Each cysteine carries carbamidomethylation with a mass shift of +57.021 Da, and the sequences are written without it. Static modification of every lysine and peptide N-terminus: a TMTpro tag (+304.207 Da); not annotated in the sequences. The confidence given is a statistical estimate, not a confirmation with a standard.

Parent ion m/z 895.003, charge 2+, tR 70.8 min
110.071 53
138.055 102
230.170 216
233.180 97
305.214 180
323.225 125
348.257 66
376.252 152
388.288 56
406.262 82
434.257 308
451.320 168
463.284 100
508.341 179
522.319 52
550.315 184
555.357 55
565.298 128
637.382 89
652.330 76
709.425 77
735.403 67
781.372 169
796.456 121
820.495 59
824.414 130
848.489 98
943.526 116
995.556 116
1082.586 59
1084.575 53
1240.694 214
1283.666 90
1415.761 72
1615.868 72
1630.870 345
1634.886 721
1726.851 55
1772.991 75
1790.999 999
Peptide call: ASSPSLFSAEGK
Estimated confidence: 0.99
Calculated monoisotopic mass: 1787.9915 Da | Explained intensity: 19% | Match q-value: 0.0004 | From protein: SH3 domain-containing kinase-binding protein 1 (Sh3kbp1, Q925Q9) | Taxon: Rattus norvegicus
Interpreted peaks: 550.315 (b3); 305.214 (tag ion); 508.341 (y2); 451.320 (y1); 376.252 (b1); 463.284 (b2); 637.382 (y3); 348.257 (a1); 522.319 (a3)

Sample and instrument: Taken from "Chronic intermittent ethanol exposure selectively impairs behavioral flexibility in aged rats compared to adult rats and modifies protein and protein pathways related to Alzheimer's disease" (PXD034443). Organism(s): Rattus norvegicus. Recorded for this sample: material: hippocampus; time: young adult (8 weeks old at start); tmt mix: ethanol gavage and water gavage rats; fraction: 7. The digestion used trypsin. Run on Q Exactive HF.